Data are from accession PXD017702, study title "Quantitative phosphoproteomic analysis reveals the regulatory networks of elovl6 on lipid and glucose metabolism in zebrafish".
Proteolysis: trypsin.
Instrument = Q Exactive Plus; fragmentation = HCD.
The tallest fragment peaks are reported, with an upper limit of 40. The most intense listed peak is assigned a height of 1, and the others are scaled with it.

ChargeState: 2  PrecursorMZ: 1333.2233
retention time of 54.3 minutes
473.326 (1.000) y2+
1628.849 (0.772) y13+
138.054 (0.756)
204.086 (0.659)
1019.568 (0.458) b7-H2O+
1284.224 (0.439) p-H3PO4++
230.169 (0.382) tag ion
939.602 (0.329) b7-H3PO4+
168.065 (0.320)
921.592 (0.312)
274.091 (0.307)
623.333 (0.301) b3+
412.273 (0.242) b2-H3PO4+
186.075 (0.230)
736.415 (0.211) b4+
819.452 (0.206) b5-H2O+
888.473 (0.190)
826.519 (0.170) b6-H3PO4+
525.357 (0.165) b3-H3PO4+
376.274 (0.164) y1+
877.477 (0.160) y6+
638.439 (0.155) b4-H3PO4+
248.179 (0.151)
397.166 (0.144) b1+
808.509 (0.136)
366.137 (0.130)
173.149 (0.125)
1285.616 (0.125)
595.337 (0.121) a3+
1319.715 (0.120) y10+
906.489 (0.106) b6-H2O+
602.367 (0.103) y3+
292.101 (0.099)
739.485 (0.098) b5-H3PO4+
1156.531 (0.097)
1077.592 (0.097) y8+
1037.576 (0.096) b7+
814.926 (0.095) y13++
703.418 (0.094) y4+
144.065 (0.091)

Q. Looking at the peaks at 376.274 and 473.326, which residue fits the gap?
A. The distance between the peaks is 97.052, which fits the residue mass of proline (P), 97.053.

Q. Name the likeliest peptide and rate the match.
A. [TMT6plex]-S[Phospho]LILTSLPPDLESLSSTEPK[TMT6plex] - near certain, 99%

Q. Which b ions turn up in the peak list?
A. b1, b3, b4 and b7.